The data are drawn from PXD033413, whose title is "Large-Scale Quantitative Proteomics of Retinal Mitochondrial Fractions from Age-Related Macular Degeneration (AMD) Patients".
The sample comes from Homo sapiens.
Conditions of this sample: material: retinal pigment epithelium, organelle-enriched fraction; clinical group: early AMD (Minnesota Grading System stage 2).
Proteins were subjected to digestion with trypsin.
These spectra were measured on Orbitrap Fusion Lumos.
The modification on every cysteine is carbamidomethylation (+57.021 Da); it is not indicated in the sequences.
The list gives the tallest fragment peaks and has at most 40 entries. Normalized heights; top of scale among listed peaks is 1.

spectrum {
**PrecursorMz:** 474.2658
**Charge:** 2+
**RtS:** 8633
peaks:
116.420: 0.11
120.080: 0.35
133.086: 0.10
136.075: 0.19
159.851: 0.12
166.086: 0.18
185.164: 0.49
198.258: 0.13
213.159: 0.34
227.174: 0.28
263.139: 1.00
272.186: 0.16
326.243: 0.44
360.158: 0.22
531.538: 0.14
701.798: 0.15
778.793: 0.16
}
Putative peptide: VIILMDPF, probability 0.98
Modified residues: none; Elemental formula: C46H74N8O11S; Monoisotopic mass: 946.5198 Da; Mass error: -2.9 ppm; Intensity explained: 73%; Backbone bonds with an ion: 4 of 7; Organism: Homo sapiens; Neutral mass: 946.517 Da; Specificity: one end was not made by the enzyme
Peak assignments: immonium F = 120.080, y1 = 166.086, a2 = 185.164, b2 = 213.159, int II = 227.174, y2 = 263.139, b3 = 326.243, y3-18 = 360.158